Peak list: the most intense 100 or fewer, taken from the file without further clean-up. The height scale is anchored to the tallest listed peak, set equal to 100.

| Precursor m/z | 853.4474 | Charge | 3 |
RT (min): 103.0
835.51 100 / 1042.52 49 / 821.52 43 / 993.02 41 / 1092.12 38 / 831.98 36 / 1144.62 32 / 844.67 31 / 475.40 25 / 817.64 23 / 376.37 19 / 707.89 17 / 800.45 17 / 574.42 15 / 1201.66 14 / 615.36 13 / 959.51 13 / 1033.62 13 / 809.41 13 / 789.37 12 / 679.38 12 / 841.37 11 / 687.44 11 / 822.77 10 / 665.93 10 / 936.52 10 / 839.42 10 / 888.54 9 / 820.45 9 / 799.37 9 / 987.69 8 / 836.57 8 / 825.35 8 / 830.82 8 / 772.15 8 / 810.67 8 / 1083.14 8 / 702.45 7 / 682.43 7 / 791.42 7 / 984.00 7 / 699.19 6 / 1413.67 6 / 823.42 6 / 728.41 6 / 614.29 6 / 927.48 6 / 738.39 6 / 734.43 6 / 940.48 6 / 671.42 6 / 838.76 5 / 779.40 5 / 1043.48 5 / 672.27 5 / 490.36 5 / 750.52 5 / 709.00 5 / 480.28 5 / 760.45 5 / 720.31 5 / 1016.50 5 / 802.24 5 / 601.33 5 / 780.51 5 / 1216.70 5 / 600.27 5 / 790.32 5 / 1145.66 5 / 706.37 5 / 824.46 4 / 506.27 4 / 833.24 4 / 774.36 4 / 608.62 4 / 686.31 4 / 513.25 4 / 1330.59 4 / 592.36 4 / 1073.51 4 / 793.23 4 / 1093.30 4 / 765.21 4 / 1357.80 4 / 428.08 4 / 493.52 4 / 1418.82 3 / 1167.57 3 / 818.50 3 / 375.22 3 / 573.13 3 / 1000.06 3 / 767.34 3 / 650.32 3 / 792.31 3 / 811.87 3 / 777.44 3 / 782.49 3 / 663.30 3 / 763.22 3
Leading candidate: [+229.1629]-QELC[+57.0215]QAGGAGPDGTDGQLVVK[+229.1629] (confidence 99%)
Modified residues: a TMT 6/10/11-plex tag on the N-terminus, carbamidomethylation on C4 and a TMT 6/10/11-plex tag on K21
Mass error: -0.3 ppm
Bonds covered: 13 of 20
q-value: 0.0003
Source protein: Retinol dehydrogenase 14 (Rdh14, Q9ERI6)
Species: Mus musculus
Observed mass: 2557.320 Da
Residues the ladder does not order: Q1-C4, P11-D12, G13-T14, D15-Q17
Peak assignments: 376.37 (y1) | 475.40 (y2) | 574.42 (y3) | 601.33 (b10^2) | 679.38 (y11^2) | 687.44 (y4) | 760.45 (b4) | 772.15 (y14^2) | 800.45 (y15^2) | 888.54 (b5) | 936.52 (b17^2) | 959.51 (b6) | 987.69 (y7) | 993.02 (b18^2) | 1016.50 (b7) | 1033.62 (b19-H2O^2) | 1042.52 (b19^2) | 1073.51 (b8) | 1092.12 (b20^2) | 1144.62 (b9) | 1201.66 (b10) | 1357.80 (y11) | 1413.67 (b12)

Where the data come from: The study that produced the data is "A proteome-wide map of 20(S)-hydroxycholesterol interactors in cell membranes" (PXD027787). The sample was taken from Mus musculus. Proteins were proteolysed with trypsin. Fragmentation type: CID. Fragments were measured at unit resolution, so match them within 0.5 m/z.